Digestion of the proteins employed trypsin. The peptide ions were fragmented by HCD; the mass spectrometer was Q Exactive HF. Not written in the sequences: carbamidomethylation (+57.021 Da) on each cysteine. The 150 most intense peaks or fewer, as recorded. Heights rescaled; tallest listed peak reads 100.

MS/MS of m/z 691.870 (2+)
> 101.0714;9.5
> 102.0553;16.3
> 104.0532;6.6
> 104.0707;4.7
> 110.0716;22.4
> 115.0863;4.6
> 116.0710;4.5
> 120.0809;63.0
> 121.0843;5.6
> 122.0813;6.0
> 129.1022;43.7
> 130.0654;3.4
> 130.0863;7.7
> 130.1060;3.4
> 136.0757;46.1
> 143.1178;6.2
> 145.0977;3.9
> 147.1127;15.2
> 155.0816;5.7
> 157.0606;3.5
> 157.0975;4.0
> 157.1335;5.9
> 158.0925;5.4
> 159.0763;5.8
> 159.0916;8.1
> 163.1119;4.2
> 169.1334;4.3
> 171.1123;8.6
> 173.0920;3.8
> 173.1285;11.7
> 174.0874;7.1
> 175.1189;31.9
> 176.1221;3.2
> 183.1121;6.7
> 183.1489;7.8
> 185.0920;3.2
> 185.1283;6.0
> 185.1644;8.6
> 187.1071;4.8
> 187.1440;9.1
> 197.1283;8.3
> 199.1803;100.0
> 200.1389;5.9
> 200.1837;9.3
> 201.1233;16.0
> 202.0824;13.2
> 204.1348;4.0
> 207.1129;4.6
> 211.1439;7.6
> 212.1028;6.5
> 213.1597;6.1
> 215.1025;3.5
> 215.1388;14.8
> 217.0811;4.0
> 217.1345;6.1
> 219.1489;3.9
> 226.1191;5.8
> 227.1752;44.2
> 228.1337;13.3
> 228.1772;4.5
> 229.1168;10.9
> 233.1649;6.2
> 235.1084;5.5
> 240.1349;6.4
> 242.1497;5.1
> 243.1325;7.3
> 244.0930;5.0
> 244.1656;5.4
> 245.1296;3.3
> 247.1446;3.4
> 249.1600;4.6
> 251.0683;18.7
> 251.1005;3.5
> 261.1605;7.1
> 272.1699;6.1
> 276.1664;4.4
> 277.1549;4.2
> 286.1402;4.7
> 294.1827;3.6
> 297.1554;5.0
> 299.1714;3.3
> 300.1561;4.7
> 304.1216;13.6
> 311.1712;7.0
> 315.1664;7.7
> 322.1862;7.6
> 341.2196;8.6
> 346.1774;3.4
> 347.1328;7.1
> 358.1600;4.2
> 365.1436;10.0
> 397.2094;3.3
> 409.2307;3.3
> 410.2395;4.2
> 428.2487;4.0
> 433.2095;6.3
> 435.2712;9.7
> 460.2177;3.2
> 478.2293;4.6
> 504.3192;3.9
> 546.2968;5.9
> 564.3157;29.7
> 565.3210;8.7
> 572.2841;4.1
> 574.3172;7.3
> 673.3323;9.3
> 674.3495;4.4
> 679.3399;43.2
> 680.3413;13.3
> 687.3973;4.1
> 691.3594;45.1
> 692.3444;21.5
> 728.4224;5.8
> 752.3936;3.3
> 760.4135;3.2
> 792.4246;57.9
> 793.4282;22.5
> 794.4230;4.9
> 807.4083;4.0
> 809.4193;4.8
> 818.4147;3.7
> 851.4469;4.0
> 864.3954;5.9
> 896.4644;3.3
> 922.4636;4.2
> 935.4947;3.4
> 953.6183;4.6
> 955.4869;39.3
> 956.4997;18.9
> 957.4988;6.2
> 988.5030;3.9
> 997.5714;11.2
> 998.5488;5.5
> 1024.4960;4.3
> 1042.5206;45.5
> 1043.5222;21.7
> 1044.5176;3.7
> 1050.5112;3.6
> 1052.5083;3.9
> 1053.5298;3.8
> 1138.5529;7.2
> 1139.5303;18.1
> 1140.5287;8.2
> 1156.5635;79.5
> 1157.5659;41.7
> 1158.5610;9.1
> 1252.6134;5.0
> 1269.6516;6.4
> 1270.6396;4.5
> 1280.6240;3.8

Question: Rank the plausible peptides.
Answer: LLNSYIDELFR
Confidence in the match: 99%
Also possible: -

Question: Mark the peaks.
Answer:
102.0553 Imm-E
120.0809 Imm-F
121.0843 Imm-F 13C
136.0757 Imm-Y
158.0925 y1-NH3
174.0874 int. NS-CO
175.1189 y1
176.1221 y1 13C
199.1803 a2
200.1389 int. LN-CO
200.1837 a2 13C
201.1233 int. ID-CO
202.0824 int. NS
215.1388 int. EL-CO
227.1752 b2
228.1337 int. LN
228.1772 b2 13C
229.1168 int. ID
233.1649 int. LF-CO
243.1325 int. EL
249.1600 int. YI-CO
251.1005 int. SY
261.1605 int. LF
277.1549 int. YI
297.1554 int. LNS-H2O
315.1664 int. LNS
322.1862 y2
341.2196 b3
347.1328 int. NSY-H2O
358.1600 int. IDE
365.1436 int. NSY
410.2395 b4-H2O
428.2487 b4
435.2712 y3
478.2293 int. LNSY
564.3157 y4
565.3210 y4 13C
679.3399 y5
680.3413 y5 13C
792.4246 y6
793.4282 y6 13C
955.4869 y7
1042.5206 y8
1043.5222 y8 13C
1044.5176 y8 13C2
1138.5529 y9-H2O
1139.5303 y9-NH3
1140.5287 y9-NH3 13C
1156.5635 y9
1157.5659 y9 13C
1158.5610 y9 13C2
1252.6134 y10-NH3
1269.6516 y10

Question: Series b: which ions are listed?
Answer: b2, b3 and b4.

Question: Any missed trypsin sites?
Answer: Missed cleavages: none.